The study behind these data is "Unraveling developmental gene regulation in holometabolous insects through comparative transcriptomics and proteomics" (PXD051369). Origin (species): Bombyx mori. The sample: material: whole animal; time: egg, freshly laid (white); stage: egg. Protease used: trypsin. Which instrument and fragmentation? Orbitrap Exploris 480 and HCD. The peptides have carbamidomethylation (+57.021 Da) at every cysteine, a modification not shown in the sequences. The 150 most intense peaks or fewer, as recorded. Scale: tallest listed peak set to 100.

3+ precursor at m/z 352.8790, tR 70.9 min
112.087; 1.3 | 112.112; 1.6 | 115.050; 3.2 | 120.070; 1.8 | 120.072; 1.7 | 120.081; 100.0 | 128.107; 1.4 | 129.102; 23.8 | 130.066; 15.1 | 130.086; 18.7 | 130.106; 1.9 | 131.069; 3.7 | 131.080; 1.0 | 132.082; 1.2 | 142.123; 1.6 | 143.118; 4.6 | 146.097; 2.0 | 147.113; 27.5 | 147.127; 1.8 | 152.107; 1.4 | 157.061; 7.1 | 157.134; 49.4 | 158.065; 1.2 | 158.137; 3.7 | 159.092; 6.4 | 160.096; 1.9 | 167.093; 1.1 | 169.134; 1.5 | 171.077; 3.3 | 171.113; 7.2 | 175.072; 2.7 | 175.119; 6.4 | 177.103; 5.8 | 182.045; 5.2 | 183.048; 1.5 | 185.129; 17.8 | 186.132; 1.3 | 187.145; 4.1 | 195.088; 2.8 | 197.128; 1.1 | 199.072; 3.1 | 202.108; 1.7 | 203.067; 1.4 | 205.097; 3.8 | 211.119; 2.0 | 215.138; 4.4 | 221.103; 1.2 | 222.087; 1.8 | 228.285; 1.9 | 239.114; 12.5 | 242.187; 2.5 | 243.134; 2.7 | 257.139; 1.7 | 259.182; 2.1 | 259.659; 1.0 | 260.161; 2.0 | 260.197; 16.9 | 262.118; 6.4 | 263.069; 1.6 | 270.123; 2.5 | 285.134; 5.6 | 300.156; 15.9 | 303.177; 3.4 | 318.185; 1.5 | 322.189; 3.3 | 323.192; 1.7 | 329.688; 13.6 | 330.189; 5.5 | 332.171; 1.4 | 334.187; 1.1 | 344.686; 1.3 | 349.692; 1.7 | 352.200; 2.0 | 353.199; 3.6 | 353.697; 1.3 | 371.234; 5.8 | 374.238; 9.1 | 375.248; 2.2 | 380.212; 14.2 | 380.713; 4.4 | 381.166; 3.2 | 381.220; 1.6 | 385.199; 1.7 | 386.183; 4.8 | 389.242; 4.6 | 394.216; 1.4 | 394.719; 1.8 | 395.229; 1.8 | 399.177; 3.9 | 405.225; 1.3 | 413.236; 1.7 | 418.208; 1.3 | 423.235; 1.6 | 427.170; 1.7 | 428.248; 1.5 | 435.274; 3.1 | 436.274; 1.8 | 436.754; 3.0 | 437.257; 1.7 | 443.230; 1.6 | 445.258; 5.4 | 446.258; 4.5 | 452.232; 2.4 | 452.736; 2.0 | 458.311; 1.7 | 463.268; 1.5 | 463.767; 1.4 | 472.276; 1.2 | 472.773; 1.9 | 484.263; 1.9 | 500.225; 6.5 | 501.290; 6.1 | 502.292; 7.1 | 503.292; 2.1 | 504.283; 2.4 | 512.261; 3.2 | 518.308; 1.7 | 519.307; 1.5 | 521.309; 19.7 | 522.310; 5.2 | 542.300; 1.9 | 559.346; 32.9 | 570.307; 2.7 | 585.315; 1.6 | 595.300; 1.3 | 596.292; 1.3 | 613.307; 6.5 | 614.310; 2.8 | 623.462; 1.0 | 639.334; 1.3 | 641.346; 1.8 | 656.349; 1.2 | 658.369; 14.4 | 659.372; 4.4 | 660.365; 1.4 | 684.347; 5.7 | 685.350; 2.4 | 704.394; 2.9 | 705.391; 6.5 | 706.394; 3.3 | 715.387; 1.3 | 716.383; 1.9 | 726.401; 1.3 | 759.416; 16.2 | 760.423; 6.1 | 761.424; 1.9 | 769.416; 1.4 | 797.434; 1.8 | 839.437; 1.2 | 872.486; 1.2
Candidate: IALTHFNLK - 99%
Modifications: none | Chemical formula: C50H81N13O12 | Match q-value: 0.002 | Observed mass: 1055.615 Da | Specificity: one end was not made by the enzyme
Ion assignments:
m/z 120.081: F immonium
m/z 129.102: y1-H2O
m/z 130.086: y1-NH3
m/z 130.106: y1-H2O isotope
m/z 147.113: y1
m/z 157.134: a2
m/z 158.137: a2 isotope
m/z 185.129: b2
m/z 186.132: b2 isotope
m/z 187.145: internal-LT-CO
m/z 197.128: internal-LT-H2O
m/z 211.119: internal-TH-CO
m/z 215.138: internal-LT
m/z 221.103: internal-TH-H2O
m/z 239.114: internal-TH
m/z 242.187: y2-H2O
m/z 257.139: internal-HF-CO
m/z 259.659: b5-H2O++
m/z 260.197: y2
m/z 262.118: internal-FN
m/z 285.134: internal-HF
m/z 329.688: y5++
m/z 330.189: y5++ isotope
m/z 334.187: internal-LTH-H2O
m/z 352.200: internal-LTH
m/z 374.238: y3
m/z 380.212: y6++
m/z 380.713: y6++ isotope
m/z 386.183: internal-THF
m/z 399.177: internal-HFN
m/z 423.235: internal-ALTH
m/z 436.754: y7++
m/z 437.257: y7++ isotope
m/z 463.268: y8-H2O++
m/z 463.767: y8-H2O++ isotope
m/z 472.276: y8++
m/z 500.225: internal-THFN
m/z 504.283: y4-NH3
m/z 512.261: internal-HFNL
m/z 518.308: b5-H2O
m/z 521.309: y4
m/z 522.310: y4 isotope
m/z 641.346: y5-NH3
m/z 658.369: y5
m/z 659.372: y5 isotope
m/z 759.416: y6
m/z 760.423: y6 isotope
m/z 761.424: y6 2nd isotope
m/z 797.434: b7